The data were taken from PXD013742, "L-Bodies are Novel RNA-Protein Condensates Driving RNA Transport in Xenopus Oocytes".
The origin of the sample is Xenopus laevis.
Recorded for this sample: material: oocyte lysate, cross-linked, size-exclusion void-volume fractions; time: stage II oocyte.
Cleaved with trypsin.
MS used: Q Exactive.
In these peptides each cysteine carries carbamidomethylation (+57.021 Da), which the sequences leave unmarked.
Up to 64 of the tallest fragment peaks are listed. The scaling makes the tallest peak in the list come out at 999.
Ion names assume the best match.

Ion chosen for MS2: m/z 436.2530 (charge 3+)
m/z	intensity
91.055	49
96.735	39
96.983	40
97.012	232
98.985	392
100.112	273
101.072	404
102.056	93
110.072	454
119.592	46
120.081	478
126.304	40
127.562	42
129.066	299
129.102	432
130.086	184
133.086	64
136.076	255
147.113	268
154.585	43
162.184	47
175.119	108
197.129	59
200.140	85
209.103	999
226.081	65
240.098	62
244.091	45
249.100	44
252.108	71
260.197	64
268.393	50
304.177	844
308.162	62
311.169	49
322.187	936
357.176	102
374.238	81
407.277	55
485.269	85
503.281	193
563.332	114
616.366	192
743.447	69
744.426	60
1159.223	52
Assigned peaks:
101.072  immonium Q
102.056  immonium E
110.072  immonium H
129.102  y1-H2O
130.086  y1-NH3
147.113  y1
209.103  b2
226.081  internal EN-H2O
244.091  internal EN
260.197  y2
304.177  b3-H2O
322.187  b3
357.176  internal LEN
374.238  y3
485.269  y4-H2O
503.281  y4
563.332  b5
616.366  y5
744.426  y6
Assignment: HAILQQLENIK [very high]
Modified residues: none | Chemical formula: C58H99N17O17 | Mass error: -2.5 ppm | Backbone bonds with an ion: 8 of 10 | Order taken from the database: H1-A2, L4-Q5